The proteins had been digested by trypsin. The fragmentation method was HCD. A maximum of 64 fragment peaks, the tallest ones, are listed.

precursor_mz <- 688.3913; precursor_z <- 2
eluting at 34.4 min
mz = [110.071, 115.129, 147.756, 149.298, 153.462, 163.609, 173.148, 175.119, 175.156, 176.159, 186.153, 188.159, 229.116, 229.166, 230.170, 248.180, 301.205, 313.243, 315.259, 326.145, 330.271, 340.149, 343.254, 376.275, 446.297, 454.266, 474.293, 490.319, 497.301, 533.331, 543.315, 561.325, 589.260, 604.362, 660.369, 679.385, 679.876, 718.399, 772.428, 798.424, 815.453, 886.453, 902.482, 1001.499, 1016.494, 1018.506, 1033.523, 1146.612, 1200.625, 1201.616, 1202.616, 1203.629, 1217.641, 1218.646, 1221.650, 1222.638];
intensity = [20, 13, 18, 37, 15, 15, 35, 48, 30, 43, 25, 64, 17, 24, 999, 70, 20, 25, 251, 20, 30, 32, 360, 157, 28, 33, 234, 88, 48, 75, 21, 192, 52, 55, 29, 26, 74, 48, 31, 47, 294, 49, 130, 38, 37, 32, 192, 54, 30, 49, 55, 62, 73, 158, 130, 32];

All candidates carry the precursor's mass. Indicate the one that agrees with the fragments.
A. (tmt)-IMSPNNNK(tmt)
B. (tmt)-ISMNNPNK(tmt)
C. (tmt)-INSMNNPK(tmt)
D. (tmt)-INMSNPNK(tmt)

Pick A, (tmt)-IMSPNNNK(tmt). b and y ions with a match: 12 for A, 7 for B, 3 for C and 5 for D.

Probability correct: 99%
Peak annotations:
ion	m/z
y1	376.28
y2	490.32
y3	604.36
y4	718.40
y5	815.45
y6	902.48
y7	1033.52
b1	343.25
b2	474.29
b3	561.33
b5	772.43
b6	886.45
y5-17	798.42
y7-17	1016.49
b3-18	543.32
a1	315.26
a2	446.30
a3	533.33
p-18^2	679.39
p-17^2	679.88
int(PNN)	326.15
cleaved tag	230.17